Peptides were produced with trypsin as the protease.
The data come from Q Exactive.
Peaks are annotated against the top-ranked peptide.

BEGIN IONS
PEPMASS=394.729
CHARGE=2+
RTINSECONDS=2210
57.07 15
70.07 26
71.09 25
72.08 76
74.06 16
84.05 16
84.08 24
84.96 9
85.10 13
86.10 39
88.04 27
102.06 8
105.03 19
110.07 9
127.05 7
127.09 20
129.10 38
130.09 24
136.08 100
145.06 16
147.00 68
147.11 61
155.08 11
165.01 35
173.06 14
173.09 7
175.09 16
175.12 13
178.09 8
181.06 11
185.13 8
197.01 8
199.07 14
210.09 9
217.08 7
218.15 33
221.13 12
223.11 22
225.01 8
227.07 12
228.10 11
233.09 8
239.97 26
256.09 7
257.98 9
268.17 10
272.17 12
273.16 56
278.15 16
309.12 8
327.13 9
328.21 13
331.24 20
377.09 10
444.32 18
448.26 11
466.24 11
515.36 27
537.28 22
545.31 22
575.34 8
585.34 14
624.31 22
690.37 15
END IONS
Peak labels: 147.11 (y1 +K), 218.15 (y2 +A), 331.24 (y3 +I), 444.32 (y4 +I), 515.36 (y5 +A), 173.06 (b2 +DG), 129.10 (y1-H2O), 130.09 (y1-NH3), 328.21 (y7-H2O++), 256.09 (b3-H2O), 327.13 (b4-H2O), 88.04 (a1), 145.06 (a2), 74.06 (imm T), 84.08 (imm K-NH3), 86.10 (imm L/I)
Leading candidate: DGTAIIAK (prob. 0.99)
Mods: none
Elemental formula: C34H61N9O12
Intensity explained: 30%
Backbone bonds with an ion: 6 of 7
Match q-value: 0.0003
Observed mass: 787.443 Da
Order not fixed by the main ion series: D1-G2